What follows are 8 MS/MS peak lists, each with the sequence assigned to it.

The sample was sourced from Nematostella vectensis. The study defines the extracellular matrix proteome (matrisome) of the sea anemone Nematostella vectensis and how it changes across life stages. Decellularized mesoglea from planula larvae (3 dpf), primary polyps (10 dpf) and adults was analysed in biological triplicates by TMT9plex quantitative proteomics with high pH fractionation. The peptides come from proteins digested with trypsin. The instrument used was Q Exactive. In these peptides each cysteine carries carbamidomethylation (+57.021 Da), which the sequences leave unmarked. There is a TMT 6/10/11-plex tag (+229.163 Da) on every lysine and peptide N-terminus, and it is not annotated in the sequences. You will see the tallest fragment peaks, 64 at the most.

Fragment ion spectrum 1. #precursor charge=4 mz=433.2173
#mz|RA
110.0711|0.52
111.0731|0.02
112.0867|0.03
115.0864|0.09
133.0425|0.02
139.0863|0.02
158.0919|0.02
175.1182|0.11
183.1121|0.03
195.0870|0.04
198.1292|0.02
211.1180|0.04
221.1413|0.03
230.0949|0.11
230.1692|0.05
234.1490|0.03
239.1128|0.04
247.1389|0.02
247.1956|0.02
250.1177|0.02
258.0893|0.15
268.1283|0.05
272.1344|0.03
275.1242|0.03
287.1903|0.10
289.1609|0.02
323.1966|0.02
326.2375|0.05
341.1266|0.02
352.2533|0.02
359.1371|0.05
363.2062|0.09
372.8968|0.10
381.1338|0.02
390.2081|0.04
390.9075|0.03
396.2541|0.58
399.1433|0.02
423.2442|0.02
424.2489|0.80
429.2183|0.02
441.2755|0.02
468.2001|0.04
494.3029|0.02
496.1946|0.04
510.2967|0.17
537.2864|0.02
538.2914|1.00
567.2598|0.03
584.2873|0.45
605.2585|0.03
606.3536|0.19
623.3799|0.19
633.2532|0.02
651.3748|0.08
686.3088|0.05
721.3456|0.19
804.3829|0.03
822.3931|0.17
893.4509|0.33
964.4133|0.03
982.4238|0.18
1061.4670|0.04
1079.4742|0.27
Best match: GHNIPCTHHGTNR (prob. 99%)
What each peak is: y_1 = 175.12, y_2 = 289.16, y_3 = 390.21, y_5 = 584.29, y_6 = 721.35, y_7 = 822.39, y_8 = 982.42, y_9 = 1079.47, b_1 = 287.19, b_2 = 424.25, b_3 = 538.29, b_4 = 651.37, y_1-NH3 = 158.09, y_2-NH3 = 272.13, y_4-H2O = 429.22, y_5-NH3 = 567.26, y_7-H2O = 804.38, y_8-H2O = 964.41, y_9-H2O = 1061.47, a_2 = 396.25, a_3 = 510.30, a_4 = 623.38, internal HG = 195.09, internal TH-CO = 211.12, internal PC-CO = 230.09, internal TH = 239.11, internal PC = 258.09, internal HH = 275.12, internal PCT-H2O = 341.13, internal PCT = 359.14, internal CTH-H2O = 381.13, internal CTH = 399.14, internal PCTH = 496.19, internal PCTHH = 633.25, imm(H) = 110.07, imm(R-NH3) = 112.09, imm(C(cam)) = 133.04, tag ion = 230.17, imm(H) 13C = 111.07

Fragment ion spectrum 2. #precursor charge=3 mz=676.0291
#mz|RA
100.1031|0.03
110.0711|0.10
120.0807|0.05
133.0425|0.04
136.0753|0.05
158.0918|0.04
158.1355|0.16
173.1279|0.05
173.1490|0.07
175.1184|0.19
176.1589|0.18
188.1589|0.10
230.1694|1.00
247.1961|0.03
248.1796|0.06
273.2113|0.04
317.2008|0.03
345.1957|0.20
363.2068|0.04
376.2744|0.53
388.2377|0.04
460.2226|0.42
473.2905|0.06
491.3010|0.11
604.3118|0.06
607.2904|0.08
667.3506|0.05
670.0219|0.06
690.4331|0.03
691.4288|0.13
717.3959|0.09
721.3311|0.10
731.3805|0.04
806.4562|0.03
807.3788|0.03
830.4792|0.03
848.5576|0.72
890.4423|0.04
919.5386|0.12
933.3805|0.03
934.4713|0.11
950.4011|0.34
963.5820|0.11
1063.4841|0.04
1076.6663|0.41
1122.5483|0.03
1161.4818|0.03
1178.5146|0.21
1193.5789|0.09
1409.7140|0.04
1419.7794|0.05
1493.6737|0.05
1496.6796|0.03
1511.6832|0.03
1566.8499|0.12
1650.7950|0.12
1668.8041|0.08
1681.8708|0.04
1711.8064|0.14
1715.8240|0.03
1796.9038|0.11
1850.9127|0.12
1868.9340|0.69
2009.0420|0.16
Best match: DDFNNDLDKDK (prob. 99%)
What each peak is: y_1 = 376.27, y_2 = 491.30, y_3 = 848.56, y_4 = 963.58, y_5 = 1076.67, y_8 = 1419.78, y_9 = 1566.85, y_10 = 1681.87, b_1 = 345.20, b_2 = 460.22, b_3 = 607.29, b_4 = 721.33, b_6 = 950.40, b_7 = 1063.48, b_8 = 1178.51, b_10 = 1650.80, y_2-H2O = 473.29, b_6-NH3 = 933.38, b_8-NH3 = 1161.48, a_1 = 317.20, prec-H2O+++ = 670.02, imm(F) = 120.08, tag ion = 230.17

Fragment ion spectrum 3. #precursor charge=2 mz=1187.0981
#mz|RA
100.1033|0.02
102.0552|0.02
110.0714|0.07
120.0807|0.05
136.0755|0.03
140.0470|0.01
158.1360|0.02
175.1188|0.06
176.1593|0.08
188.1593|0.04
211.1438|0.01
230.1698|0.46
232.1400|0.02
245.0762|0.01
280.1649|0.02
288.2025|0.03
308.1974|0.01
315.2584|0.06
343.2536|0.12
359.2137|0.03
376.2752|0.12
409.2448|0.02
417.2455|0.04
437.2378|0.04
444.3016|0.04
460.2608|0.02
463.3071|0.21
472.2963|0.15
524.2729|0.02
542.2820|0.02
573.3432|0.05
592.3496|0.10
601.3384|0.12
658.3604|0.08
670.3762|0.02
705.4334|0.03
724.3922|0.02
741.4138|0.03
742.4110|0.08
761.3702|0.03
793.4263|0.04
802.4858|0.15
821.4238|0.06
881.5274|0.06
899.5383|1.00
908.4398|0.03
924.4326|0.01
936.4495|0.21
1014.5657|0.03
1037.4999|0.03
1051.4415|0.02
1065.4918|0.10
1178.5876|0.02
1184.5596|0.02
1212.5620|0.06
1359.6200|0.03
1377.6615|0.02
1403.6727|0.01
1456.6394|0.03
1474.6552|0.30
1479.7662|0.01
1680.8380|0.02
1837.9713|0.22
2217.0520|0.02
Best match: LEEGYDEFFDPPLESK (prob. 99%)
What each peak is: y_1 = 376.28, y_2 = 463.31, y_3 = 592.35, y_4 = 705.43, y_5 = 802.49, y_6 = 899.54, y_7 = 1014.57, b_1 = 343.25, b_2 = 472.30, b_3 = 601.34, b_4 = 658.36, b_5 = 821.42, b_6 = 936.45, b_7 = 1065.49, b_8 = 1212.56, b_9 = 1359.62, b_10 = 1474.66, y_6-H2O = 881.53, b_10-H2O = 1456.64, a_1 = 315.26, a_2 = 444.30, a_3 = 573.34, a_5 = 793.43, a_7 = 1037.50, a_8 = 1184.56, prec-NH3++ = 1178.59, internal PL = 211.14, internal DE = 245.08, internal PPL = 308.20, internal PPLE = 437.24, internal PPLES = 524.27, imm(E) = 102.06, imm(F) = 120.08, imm(Y) = 136.08, tag ion = 230.17

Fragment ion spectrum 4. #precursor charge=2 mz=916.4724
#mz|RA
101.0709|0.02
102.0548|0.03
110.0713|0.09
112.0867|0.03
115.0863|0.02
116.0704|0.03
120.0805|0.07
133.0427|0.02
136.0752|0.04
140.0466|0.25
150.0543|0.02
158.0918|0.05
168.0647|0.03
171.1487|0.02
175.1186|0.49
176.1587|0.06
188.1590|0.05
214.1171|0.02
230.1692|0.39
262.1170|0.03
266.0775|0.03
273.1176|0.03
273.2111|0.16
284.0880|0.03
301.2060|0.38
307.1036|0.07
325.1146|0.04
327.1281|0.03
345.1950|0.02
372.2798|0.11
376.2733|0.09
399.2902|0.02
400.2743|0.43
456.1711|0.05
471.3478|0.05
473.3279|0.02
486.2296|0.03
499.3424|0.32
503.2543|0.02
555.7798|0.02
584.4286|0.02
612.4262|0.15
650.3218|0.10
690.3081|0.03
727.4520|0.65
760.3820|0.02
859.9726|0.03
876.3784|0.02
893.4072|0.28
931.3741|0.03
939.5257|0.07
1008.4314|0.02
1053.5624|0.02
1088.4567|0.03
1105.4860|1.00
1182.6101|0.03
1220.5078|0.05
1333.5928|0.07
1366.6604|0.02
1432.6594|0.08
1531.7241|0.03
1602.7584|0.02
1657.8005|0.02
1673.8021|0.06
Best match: AVVLDPDNEFNVDR (prob. 99%)
What each peak is: y_1 = 175.12, y_4 = 503.25, y_5 = 650.32, y_7 = 893.41, y_8 = 1008.43, y_9 = 1105.49, y_10 = 1220.51, y_11 = 1333.59, y_12 = 1432.66, y_13 = 1531.72, b_1 = 301.21, b_2 = 400.27, b_3 = 499.34, b_4 = 612.43, b_5 = 727.45, b_7 = 939.53, b_8 = 1053.56, b_9 = 1182.61, b_13 = 1657.80, y_1-NH3 = 158.09, y_2-NH3 = 273.12, y_4-NH3 = 486.23, y_7-NH3 = 876.38, y_9-NH3 = 1088.46, a_1 = 273.21, a_2 = 372.28, a_3 = 471.35, a_4 = 584.43, internal NV = 214.12, internal FN = 262.12, internal PDN = 327.13, internal PDNE = 456.17, imm(E) = 102.05, imm(R-NH3) = 112.09, imm(F) = 120.08, tag ion = 230.17

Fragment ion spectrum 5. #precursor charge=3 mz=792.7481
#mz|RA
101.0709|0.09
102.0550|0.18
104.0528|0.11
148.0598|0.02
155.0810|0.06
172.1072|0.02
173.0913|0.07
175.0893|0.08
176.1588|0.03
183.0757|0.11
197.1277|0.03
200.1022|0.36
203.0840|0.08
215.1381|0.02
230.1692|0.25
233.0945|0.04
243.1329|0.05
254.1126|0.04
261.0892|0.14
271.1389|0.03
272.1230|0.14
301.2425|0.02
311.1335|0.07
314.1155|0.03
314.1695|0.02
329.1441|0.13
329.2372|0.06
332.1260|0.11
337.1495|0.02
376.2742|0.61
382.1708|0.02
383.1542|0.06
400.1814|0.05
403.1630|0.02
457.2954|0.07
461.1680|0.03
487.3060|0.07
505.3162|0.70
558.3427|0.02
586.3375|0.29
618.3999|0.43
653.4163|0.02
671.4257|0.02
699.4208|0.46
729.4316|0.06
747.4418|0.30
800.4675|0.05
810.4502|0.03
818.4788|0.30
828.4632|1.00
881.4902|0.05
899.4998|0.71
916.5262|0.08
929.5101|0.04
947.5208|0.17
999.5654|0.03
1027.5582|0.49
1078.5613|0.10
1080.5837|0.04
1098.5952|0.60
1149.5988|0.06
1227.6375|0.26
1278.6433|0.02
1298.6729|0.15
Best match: VQELEAQAEAMEAELEK (prob. 99%)
What each peak is: y_1 = 376.27, y_2 = 505.32, y_3 = 618.40, y_4 = 747.44, y_5 = 818.48, y_6 = 947.52, y_7 = 1078.56, y_8 = 1149.60, y_9 = 1278.64, b_1 = 329.24, b_2 = 457.30, b_3 = 586.34, b_4 = 699.42, b_5 = 828.46, b_6 = 899.50, b_7 = 1027.56, b_8 = 1098.60, b_9 = 1227.64, b_10 = 1298.67, y_2-H2O = 487.31, y_4-H2O = 729.43, y_5-H2O = 800.47, y_6-H2O = 929.51, b_5-H2O = 810.45, b_6-H2O = 881.49, b_8-H2O = 1080.58, a_1 = 301.24, a_3 = 558.34, a_4 = 671.43, a_7 = 999.57, internal AQ-CO = 172.11, internal AM-CO = 175.09, internal AQ = 200.10, internal AM = 203.08, internal EL-CO = 215.14, internal ME-CO = 233.09, internal EL = 243.13, internal AEA-H2O = 254.11, internal ME = 261.09, internal AQA = 271.14, internal AEA = 272.12, internal EAQ-H2O = 311.13, internal EAM-H2O = 314.12, internal LEA = 314.17, internal EAQ = 329.14, internal EAM = 332.13, internal EAQA = 400.18, internal AEAM = 403.16, internal EAME = 461.17, imm(Q) = 101.07, imm(E) = 102.06, imm(M) = 104.05, tag ion = 230.17

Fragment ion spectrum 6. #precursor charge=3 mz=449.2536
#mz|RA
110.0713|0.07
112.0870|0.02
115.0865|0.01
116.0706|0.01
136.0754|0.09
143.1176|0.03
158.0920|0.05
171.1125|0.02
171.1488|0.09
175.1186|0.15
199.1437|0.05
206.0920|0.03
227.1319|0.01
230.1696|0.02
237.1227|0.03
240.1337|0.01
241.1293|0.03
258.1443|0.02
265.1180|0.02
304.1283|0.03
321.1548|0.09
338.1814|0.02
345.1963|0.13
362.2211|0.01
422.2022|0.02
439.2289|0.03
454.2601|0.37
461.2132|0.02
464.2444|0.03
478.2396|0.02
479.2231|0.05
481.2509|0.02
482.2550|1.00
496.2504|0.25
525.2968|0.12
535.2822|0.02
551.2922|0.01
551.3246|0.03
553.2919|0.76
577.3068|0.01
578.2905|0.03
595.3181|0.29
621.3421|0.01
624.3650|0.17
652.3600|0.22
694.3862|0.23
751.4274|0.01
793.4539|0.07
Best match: DHAVVVGTYR (prob. 99%)
What each peak is: y_1 = 175.12, y_2 = 338.18, y_3 = 439.23, y_4 = 496.25, y_5 = 595.32, y_6 = 694.39, y_7 = 793.45, b_1 = 345.20, b_2 = 482.26, b_3 = 553.29, b_4 = 652.36, b_5 = 751.43, b_7++ = 454.26, y_1-NH3 = 158.09, y_2-NH3 = 321.15, y_3-NH3 = 422.20, y_4-H2O = 478.24, y_4-NH3 = 479.22, y_5-H2O = 577.31, y_5-NH3 = 578.29, b_2-H2O = 464.24, b_3-H2O = 535.28, a_3 = 525.30, a_4 = 624.37, internal AV-CO = 143.12, internal AV = 171.11, internal VV-CO = 171.15, internal VV = 199.14, internal TY-CO = 237.12, internal VGT-H2O = 240.13, internal VGT = 258.14, internal TY = 265.12, imm(H) = 110.07, imm(R-NH3) = 112.09, imm(Y) = 136.08, tag ion = 230.17

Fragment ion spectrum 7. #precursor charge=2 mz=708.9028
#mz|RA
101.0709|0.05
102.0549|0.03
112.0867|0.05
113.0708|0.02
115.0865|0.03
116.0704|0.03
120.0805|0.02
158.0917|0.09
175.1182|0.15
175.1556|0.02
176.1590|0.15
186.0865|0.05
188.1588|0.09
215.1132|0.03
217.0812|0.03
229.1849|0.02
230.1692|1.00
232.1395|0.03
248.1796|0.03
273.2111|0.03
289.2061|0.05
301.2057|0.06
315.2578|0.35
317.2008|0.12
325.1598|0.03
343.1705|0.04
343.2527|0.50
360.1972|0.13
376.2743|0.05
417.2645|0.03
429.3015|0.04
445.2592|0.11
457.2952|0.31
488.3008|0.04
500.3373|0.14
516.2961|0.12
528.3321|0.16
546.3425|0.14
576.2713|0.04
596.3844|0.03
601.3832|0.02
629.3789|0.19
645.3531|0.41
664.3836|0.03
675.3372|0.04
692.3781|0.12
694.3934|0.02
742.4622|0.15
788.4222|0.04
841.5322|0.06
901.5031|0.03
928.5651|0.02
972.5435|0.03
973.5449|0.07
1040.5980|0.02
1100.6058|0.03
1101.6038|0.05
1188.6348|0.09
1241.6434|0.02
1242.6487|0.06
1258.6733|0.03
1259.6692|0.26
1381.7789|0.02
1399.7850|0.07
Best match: SQALLVSEQGR (prob. 99%)
What each peak is: y_1 = 175.12, y_2 = 232.14, y_3 = 360.20, y_5 = 576.27, y_6 = 675.34, y_7 = 788.42, y_8 = 901.50, y_9 = 972.54, y_10 = 1100.61, b_1 = 317.20, b_2 = 445.26, b_3 = 516.30, b_4 = 629.38, b_5 = 742.46, b_6 = 841.53, b_7 = 928.57, y_1-NH3 = 158.09, y_2-NH3 = 215.11, y_3-NH3 = 343.17, a_1 = 289.21, a_2 = 417.26, a_3 = 488.30, a_4 = 601.38, imm(Q) = 101.07, imm(E) = 102.05, imm(R-NH3) = 112.09, tag ion = 230.17

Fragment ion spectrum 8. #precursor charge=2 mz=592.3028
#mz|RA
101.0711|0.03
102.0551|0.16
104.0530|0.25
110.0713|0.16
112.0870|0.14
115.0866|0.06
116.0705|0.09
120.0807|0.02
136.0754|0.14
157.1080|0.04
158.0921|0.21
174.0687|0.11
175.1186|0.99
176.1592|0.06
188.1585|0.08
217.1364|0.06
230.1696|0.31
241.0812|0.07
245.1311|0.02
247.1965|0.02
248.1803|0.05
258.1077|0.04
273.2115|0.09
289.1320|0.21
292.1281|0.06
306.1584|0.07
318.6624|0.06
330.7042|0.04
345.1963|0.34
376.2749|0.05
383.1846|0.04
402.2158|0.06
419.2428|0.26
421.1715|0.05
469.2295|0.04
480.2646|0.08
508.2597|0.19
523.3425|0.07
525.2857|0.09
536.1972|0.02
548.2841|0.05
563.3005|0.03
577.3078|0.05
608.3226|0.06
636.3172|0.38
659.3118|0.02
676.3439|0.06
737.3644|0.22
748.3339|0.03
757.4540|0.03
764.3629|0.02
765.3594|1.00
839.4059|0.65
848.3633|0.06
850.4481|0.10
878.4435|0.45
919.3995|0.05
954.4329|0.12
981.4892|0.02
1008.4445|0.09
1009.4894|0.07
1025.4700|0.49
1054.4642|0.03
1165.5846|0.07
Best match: DYQELMR (prob. 99%)
What each peak is: y_1 = 175.12, y_2 = 306.16, y_3 = 419.24, y_4 = 548.28, y_5 = 676.34, y_6 = 839.41, b_1 = 345.20, b_2 = 508.26, b_3 = 636.32, b_4 = 765.36, b_5 = 878.44, b_6 = 1009.49, y_1-H2O = 157.11, y_1-NH3 = 158.09, y_2-NH3 = 289.13, y_3-NH3 = 402.22, y_5-NH3 = 659.31, b_4-NH3 = 748.33, a_2 = 480.26, a_3 = 608.32, a_4 = 737.36, a_5 = 850.45, a_6 = 981.49, internal LM-CO = 217.14, internal LM = 245.13, internal QE = 258.11, internal YQ = 292.13, internal YQE = 421.17, imm(Q) = 101.07, imm(E) = 102.06, imm(M) = 104.05, imm(R-NH3) = 112.09, imm(Y) = 136.08, tag ion = 230.17